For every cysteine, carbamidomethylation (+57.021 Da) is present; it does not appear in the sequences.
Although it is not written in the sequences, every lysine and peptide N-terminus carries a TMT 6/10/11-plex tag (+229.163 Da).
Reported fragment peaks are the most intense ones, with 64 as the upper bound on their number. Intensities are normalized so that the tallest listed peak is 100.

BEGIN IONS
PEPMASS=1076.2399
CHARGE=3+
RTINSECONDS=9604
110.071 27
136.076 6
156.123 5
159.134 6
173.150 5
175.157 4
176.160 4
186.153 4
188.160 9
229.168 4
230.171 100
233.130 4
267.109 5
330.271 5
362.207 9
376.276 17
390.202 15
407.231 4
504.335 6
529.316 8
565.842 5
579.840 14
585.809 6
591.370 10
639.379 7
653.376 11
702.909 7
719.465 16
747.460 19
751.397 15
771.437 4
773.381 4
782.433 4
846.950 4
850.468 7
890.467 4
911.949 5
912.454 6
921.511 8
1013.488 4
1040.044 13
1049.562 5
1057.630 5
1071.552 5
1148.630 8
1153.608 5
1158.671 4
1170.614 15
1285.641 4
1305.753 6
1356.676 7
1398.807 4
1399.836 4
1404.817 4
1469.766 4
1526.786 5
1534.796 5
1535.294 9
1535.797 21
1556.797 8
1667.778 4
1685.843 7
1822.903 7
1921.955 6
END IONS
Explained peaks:
y1 +K 376.276
y2 +Q 504.335
y3 +S 591.370
y4 +C 751.397
y5 +V 850.468
y6 +A 921.511
y7 +Q 1049.562
y8 +V 1148.630
y9 +D[+21.9819] 1285.641
y10 +A 1356.676
y11 +L 1469.766
y12 +S 1556.797
y13 +E 1685.843
y14 +H 1822.903
y14++ 911.949
y15 +V 1921.955
b1 +C 390.202
b2 +K 747.460
b5 +PVN 1057.630
b5++ 529.316
b6 +T 1158.671
b6++ 579.840
b7 +F 1305.753
b7++ 653.376
b8 +V 1404.817
b8++ 702.909
b9++ +H 771.437
b14++ 1040.044
b16++ +VQ 1153.608
a1 362.207
a2 719.465
internal-HE 267.109
imm. H 110.071
intact tag 230.171
y14++ isotope 912.454
Match: CKPVNTFVHESLADVQAVCSQK + a sodium ion in place of a proton (+21.982 Da) (site open)
Confidence in the match: 90%
From protein: Ribonuclease pancreatic (RNASE1, P61823) | Residues: 66-87 | Protein's organism: Bos taurus | Measured neutral mass: 3225.698 Da

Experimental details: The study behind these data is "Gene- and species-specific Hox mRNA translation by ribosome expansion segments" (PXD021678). Taxon: Mus musculus. Recorded for this sample: strain: C3H/10T1/2; material: cell lysate; extract: 4xS1m aptamer RNA pulldown, RNase A eluate. Protease for the digest: trypsin. MS instrument: LTQ Orbitrap Elite | fragmentation: HCD.